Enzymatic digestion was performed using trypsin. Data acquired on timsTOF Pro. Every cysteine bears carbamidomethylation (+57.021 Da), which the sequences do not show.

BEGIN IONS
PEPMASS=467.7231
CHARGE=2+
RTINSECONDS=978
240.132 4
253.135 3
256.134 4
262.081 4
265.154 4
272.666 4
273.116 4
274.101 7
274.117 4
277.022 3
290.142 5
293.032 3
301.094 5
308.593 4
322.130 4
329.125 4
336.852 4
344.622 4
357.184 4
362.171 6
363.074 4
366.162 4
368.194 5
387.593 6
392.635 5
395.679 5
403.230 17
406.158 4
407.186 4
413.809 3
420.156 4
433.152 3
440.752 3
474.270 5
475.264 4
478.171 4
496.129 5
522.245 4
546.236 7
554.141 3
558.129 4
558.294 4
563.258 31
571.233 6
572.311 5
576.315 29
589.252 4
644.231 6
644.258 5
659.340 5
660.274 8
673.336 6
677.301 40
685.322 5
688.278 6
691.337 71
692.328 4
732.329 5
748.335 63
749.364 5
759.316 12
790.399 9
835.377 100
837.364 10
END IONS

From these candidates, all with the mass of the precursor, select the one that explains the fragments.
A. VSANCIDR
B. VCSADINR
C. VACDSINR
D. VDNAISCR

Candidate A, VSANCIDR.

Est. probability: 99%
Peak identities:
b3-H2O+: 240.132
y2-NH3+: 273.116
y2+: 290.142
y6-NH3++: 366.162
y3+: 403.230
int(SANC): 433.152
y4-NH3+: 546.236
y4+: 563.258
y5-NH3+: 660.274
y5+: 677.301
y6+: 748.335
y7+: 835.377